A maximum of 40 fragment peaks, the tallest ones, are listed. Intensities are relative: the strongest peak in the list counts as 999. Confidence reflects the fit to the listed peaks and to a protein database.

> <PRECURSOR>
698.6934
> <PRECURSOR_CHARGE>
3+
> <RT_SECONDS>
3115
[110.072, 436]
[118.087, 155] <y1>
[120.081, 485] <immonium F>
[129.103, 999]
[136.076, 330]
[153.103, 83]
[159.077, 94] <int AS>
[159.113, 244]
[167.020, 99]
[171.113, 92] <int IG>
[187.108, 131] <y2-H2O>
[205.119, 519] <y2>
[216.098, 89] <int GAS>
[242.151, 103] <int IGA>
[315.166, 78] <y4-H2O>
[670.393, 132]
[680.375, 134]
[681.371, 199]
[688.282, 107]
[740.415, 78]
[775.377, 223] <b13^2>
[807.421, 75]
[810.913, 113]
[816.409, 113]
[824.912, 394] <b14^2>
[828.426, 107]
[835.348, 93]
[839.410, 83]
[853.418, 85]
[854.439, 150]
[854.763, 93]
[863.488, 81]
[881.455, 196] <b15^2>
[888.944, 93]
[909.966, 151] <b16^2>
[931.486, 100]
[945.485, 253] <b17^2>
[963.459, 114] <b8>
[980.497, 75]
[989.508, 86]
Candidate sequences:
1. SDRAEEFKKLNCQVIGASV, 99%
Theoretical neutral mass: 2093.0575 Da; Precursor mass error: +0.4 ppm; Source protein: Peroxiredoxin-1 (PRDX1, Q06830); Residues: 60-78; Organism: Homo sapiens; Observed mass: 2093.058 Da; Residues whose order the peaks leave open: S1-K8, K9-Q13

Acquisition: Species listed for the study: Escherichia coli and Homo sapiens. Sample conditions: strain: A549; material: cells. No protease step here; the peptides were measured undigested. Note that the data were acquired on Orbitrap Exploris 480 with HCD fragmentation.